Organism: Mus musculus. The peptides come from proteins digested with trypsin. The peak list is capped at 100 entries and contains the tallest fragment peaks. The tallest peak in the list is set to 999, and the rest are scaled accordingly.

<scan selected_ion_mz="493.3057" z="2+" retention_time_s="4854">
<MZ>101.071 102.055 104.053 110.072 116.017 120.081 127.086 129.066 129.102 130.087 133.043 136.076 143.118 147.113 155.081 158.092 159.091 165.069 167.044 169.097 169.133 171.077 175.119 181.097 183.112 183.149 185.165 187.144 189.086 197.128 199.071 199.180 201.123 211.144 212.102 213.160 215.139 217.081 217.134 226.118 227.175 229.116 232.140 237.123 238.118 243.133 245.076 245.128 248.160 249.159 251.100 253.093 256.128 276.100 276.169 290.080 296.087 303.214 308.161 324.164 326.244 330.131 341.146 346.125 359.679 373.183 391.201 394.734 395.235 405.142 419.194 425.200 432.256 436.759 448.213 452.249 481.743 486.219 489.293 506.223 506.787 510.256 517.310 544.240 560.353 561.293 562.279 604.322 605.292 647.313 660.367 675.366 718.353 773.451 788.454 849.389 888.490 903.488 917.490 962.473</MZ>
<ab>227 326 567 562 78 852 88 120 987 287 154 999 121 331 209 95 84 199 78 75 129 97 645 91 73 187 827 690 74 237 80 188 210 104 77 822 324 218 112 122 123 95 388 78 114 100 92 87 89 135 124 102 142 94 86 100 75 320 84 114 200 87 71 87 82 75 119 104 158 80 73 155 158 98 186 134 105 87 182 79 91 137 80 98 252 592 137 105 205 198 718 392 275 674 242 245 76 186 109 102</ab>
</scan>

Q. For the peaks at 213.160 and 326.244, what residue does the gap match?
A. Spacing 113.084 -> leucine or isoleucine (L/I), residue mass 113.084.

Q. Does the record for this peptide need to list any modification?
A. Negative.

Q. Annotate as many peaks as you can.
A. 175.119 = y1 +R; 232.140 = y2 +G; 448.213 = y4 +TD; 561.293 = y5 +I; 660.367 = y6 +V; 773.451 = y7 +I; 213.160 = b2 +VL; 326.244 = b3 +I; 158.092 = y1-17; 185.165 = a2

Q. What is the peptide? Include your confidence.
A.
1) VLIVITDGR, 98%
Likely also present: M(+15.99)QELLMAHDFTK, charge 3, m/z 493.90; its peaks: 147.113 = y1; 248.160 = y2; 276.100 = b2; 405.142 = b3; 510.256 = y4; 647.313 = y5; 718.353 = y6; 849.389 = y7; 962.473 = y8